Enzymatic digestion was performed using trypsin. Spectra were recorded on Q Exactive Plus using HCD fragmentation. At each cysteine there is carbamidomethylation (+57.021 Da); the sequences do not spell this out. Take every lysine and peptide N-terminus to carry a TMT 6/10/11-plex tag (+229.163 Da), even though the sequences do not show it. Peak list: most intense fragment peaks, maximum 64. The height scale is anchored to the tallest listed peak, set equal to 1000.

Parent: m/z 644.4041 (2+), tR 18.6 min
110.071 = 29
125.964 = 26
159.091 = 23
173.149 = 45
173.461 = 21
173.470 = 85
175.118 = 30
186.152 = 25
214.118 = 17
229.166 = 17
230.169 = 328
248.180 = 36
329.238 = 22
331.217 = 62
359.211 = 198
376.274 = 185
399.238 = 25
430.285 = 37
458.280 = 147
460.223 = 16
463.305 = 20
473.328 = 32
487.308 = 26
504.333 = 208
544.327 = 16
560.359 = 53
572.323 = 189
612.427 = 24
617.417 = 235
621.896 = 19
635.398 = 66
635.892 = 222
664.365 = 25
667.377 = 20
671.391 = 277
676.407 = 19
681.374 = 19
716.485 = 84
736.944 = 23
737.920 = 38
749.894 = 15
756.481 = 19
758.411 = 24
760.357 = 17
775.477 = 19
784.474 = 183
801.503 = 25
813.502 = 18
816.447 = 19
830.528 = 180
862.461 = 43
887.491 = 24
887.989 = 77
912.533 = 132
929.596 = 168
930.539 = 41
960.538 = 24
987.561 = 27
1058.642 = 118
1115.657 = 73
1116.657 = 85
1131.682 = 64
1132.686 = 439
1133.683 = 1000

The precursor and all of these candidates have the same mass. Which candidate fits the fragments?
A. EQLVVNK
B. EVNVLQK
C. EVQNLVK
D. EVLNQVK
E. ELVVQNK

(B)
For the b and y ions, the match counts are 4 for A, 12 for B, 6 for C, 6 for D and 4 for E.

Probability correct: 99%
Annotated peaks:
214.118	internal-VN
230.169	cleaved tag
331.217	a1
359.211	b1
376.274	y1
430.285	a2
458.280	b2
487.308	y2-NH3
504.333	y2
544.327	a3
572.323	b3
617.417	y3
635.398	parent-H2O²⁺
635.892	parent-NH3²⁺
671.391	b4
716.485	y4
756.481	a5
784.474	b5
813.502	y5-NH3
830.528	y5
912.533	b6
929.596	y6